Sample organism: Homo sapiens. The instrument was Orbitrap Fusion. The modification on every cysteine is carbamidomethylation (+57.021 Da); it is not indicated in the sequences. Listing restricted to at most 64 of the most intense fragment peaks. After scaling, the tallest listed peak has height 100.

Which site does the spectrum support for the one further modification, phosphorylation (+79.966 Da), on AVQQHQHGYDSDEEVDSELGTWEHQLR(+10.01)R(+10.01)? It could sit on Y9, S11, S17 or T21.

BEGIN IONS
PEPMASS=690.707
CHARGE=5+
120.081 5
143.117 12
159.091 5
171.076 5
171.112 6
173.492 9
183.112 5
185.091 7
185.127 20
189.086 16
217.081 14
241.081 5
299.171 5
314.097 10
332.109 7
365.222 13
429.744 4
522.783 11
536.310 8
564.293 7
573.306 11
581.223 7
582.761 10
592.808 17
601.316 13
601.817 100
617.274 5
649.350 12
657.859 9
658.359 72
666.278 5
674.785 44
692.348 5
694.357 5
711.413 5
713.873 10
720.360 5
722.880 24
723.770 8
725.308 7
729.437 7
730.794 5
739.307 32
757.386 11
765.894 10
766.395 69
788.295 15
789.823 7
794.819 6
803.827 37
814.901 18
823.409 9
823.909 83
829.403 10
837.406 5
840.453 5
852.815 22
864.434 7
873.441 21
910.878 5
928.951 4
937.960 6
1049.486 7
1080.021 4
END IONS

Answer: S11 (AVQQHQHGYDS(+79.97)DEEVDSELGTWEHQLR(+10.01)R(+10.01)). Localization to S11 is in line with b10^2 at 582.761 and b9 at 1049.486; localization to Y9 is not. Judged by y12^2 at 766.395, y13^2 at 823.909 and b14^2 at 852.815, the fit is to S11 and not to S17. Evidence: y9^2 at 601.817, y10^2 at 658.359 and y13^2 at 823.909. Fits S11. Does not fit T21.

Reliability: secure
Peak assignments:
y1: 185.127
y5: 729.437
y5^2: 365.222
y6^2: 429.744
y7^2: 522.783
y8^2: 573.306
y9^2: 601.817
y10^2: 658.359
y11^2: 722.880
y12^2: 766.395
y13^2: 823.909
y14^2: 873.441
y15^2: 937.960
b2: 171.112
b3: 299.171
b5: 564.293
b6: 692.348
b7: 829.403
b9: 1049.486
b10^2: 582.761
b12^2: 723.770
b13^2: 788.295
b14^2: 852.815
y9-H2O^2: 592.808
y10-H2O^2: 649.350
y11-H2O^2: 713.873
y12-H2O^2: 757.386
y13-H2O^2: 814.901
y14-H2O^2: 864.434
y15-H2O^2: 928.951
b11-H3PO4^2: 617.274
b12-H3PO4^2: 674.785
b13-H3PO4^2: 739.307
b14-H3PO4^2: 803.827
b16-H3PO4^2: 910.878
a2: 143.117
int. SE-CO: 189.086
int. SE: 217.081
int. DSE-H2O: 314.097
int. DSE: 332.109
Imm-W: 159.091